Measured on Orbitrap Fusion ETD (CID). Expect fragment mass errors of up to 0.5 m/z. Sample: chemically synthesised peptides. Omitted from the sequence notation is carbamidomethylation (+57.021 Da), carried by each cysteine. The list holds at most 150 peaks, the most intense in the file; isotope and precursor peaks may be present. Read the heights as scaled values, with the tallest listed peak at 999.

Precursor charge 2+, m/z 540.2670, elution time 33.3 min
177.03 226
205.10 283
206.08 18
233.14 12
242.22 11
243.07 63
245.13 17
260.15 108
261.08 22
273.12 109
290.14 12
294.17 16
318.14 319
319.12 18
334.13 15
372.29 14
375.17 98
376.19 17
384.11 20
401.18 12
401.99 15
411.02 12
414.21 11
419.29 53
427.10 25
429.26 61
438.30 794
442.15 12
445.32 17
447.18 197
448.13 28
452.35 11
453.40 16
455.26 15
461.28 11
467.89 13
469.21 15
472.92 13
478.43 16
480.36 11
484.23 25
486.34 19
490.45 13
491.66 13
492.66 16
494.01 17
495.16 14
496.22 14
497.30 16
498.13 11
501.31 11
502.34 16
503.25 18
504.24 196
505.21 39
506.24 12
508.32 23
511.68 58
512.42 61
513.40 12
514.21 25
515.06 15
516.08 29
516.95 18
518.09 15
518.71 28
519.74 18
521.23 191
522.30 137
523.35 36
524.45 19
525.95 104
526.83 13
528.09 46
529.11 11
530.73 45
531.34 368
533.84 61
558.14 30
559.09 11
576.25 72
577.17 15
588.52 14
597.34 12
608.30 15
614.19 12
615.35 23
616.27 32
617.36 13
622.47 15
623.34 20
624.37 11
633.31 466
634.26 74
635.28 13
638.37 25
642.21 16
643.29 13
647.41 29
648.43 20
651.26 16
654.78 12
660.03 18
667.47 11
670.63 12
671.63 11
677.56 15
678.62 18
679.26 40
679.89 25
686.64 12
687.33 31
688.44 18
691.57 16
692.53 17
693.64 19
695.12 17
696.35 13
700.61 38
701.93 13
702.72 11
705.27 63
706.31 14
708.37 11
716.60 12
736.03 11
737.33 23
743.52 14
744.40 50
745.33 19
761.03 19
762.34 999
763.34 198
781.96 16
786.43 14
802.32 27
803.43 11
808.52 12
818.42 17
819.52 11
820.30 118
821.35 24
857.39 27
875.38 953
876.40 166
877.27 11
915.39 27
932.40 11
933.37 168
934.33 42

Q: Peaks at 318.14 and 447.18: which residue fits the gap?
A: Difference 129.04, in line with glutamate (E) (residue mass 129.04).

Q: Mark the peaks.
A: [(260.15, "y2 +LK"), (375.17, "y3 +D"), (504.24, "y4 +E"), (633.31, "y5 +E"), (762.34, "y6 +E"), (875.38, "y7 +L"), (438.30, "y7++"), (511.68, "y8++ +F"), (205.10, "b2 +GF"), (318.14, "b3 +L"), (447.18, "b4 +E"), (576.25, "b5 +E"), (705.27, "b6 +E"), (820.30, "b7 +D"), (933.37, "b8 +L"), (615.35, "y5-H2O"), (616.27, "y5-NH3"), (744.40, "y6-H2O"), (857.39, "y7-H2O"), (558.14, "b5-H2O"), (687.33, "b6-H2O"), (802.32, "b7-H2O"), (915.39, "b8-H2O"), (177.03, "a2"), (531.34, "precursor-H2O++"), (376.19, "y3 13C"), (448.13, "b4 13C"), (505.21, "y4 13C"), (559.09, "b5-H2O 13C"), (577.17, "b5 13C"), (617.36, "y5-NH3 13C"), (634.26, "y5 13C"), (688.44, "b6-H2O 13C"), (706.31, "b6 13C"), (745.33, "y6-H2O 13C"), (763.34, "y6 13C"), (803.43, "b7-H2O 13C"), (821.35, "b7 13C"), (876.40, "y7 13C"), (934.33, "b8 13C")]

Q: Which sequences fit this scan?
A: GFLEEEDLK, probability 0.99

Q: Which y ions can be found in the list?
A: y2, y3, y4, y5, y6, y7 and y8.

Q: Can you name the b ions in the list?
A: b2, b3, b4, b5, b6, b7 and b8.

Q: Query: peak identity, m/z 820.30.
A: mz=820.30; ion=b7; description=the first 7 residues (GFLEEED), charge 1+

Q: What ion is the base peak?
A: m/z 762.34 represents y6, namely the last 6 residues (EEEDLK), charge 1+.